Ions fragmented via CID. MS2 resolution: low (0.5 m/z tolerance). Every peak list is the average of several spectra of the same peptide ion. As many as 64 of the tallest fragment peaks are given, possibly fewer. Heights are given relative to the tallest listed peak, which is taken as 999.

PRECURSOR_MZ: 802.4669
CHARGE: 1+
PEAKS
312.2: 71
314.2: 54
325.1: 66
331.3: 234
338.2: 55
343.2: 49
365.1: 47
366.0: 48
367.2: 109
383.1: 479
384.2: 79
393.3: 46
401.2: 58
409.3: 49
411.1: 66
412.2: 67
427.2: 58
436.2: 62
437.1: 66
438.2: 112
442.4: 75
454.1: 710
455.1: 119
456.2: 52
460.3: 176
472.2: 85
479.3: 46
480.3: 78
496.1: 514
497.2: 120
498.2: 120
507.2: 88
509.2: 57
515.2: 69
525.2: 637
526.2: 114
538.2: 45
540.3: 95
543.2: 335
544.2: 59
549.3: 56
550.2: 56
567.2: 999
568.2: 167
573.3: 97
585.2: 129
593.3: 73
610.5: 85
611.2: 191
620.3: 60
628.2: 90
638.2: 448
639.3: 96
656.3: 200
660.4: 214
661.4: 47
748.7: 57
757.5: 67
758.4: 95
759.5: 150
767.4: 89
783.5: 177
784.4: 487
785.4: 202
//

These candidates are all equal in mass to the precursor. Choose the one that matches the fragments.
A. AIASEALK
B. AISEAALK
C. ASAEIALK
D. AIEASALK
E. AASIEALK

Option E.

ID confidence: firm, 99%
Ions assigned: 331.3 y3+; 460.3 y4+; 573.3 y5+; 660.4 y6+; 472.2 b5+; 543.2 b6+; 656.3 b7+; 454.1 b5-H2O+; 525.2 b6-H2O+; 638.2 b7-H2O+; 784.4 precursor-H2O+; 455.1 b5-H2O+ M+1; 526.2 b6-H2O+ M+1; 544.2 b6+ M+1; 639.3 b7-H2O+ M+1; 661.4 y6+ M+1